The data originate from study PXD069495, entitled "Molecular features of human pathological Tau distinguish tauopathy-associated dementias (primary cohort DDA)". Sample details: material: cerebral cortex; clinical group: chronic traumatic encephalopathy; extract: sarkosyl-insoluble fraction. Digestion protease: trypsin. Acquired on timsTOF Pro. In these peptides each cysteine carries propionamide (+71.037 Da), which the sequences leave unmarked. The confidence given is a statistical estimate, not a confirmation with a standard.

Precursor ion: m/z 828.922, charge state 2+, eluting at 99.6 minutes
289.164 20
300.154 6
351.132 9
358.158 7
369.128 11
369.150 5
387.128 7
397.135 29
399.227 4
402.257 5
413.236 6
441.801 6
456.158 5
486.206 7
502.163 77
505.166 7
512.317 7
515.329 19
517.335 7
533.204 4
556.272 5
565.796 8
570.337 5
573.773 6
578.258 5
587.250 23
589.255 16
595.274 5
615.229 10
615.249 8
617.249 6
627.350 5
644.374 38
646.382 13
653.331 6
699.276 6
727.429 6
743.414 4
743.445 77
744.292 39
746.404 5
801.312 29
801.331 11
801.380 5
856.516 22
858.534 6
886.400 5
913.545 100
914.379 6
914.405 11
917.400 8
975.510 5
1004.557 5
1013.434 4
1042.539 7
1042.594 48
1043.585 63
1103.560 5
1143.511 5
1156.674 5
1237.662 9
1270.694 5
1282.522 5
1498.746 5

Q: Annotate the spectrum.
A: y2 +NR 289.164, y4 +LL 515.329, y5 +E 644.374, y6 +V 743.445, y7 +L 856.516, y8 +G 913.545, y9 +E 1042.594, y11 +DI 1270.694, b3 +(pyro)-QTC 387.128, b4 +D 502.163, b5 +I 615.249, b6 +E 744.292, b7 +G 801.312, b8 +L 914.405, y5-NH3 627.350, b3-H2O 369.128, a5 587.250, a8 886.400, int IEG 300.154, int EGLV 399.227

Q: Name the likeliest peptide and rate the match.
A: (pyro)-QTCDIEGLVELLNR, secure